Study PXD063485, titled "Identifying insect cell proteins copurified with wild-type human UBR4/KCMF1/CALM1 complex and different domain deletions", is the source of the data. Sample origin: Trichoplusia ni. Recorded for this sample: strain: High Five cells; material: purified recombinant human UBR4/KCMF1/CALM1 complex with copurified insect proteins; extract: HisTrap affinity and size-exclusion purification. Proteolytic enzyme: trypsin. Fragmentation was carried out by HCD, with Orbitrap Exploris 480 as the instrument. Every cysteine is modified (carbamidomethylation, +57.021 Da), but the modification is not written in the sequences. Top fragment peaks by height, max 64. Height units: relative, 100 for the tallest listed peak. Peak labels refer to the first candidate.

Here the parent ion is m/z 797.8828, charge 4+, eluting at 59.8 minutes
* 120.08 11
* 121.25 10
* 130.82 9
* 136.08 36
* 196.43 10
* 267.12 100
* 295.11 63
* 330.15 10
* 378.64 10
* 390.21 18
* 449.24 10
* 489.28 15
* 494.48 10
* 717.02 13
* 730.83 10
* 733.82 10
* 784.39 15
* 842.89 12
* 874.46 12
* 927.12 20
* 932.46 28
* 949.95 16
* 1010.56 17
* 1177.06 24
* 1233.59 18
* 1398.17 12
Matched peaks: y4 = 390.21, y5 +V = 489.28, y11 = 1233.59, y15 2+ = 842.89, y17 2+ +LT = 949.95, y19 3+ +HL = 717.02, y21 2+ +FG = 1177.06, y25 2+ = 1398.17, y25 3+ = 932.46, b2 +MY = 295.11, a2 = 267.12, PTM internal = 330.15, imm(F) = 120.08, imm(Y) = 136.08
Sequence: MYVPTMIFGHLLTSSNYNDEEEKVTGGR (90%)
Modified residues: none | Precursor error: +2.1 ppm | Intensity explained: 72% | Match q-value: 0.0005 | Protein: DNA topoisomerase 2 (LOC113498195, A0A7E5W079) | Residues: 139-166 | Observed mass: 3187.502 Da | Order not fixed by the main ion series: M1-Y2, P4-I7, F8-G9, H10-L11, L12-T13, S14-Y17, N18-K23, T25-R28